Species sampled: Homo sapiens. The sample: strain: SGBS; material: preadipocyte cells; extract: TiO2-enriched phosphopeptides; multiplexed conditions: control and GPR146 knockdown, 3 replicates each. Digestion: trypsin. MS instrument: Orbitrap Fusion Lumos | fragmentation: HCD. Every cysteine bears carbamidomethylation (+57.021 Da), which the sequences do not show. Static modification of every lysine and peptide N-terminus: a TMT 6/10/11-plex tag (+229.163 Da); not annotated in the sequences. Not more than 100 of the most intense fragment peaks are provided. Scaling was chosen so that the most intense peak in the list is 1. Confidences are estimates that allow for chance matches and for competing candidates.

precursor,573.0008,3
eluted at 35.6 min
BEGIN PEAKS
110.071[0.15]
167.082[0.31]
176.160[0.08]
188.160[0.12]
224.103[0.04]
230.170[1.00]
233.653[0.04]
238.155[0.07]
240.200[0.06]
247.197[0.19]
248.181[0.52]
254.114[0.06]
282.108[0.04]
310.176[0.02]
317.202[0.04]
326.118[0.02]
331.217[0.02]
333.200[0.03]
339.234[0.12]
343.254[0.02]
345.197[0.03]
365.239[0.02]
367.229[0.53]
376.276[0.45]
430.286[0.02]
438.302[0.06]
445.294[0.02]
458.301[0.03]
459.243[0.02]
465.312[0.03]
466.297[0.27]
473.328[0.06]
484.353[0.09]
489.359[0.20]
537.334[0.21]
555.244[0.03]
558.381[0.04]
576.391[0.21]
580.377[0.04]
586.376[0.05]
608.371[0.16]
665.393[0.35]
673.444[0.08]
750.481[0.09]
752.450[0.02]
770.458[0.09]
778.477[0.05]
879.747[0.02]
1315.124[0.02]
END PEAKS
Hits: {"HVAAGLVS[+79.9663]PSLK": "99%"}
Mods: phosphorylation on S8 | Chemical formula: C69[13C]8H132N17[15N]2O22P | Theoretical neutral mass: 1715.9741 Da | Precursor error: +3.8 ppm | Intensity explained: 65% | Cleavages seen: 10 of 11 | Species: Homo sapiens | Measured neutral mass: 1715.981 Da | Order not shown by the fragments: V7-S8
Ions assigned:
376.276: y1
489.359: y2
576.391: y3
673.444: y4
367.229: b1
466.297: b2
233.653: b2^2
537.334: b3
608.371: b4
665.393: b5
333.200: b5^2
778.477: b6
558.381: y3-H2O
339.234: a1
438.302: a2
580.377: a4
750.481: a6
110.071: immonium H
230.170: intact tag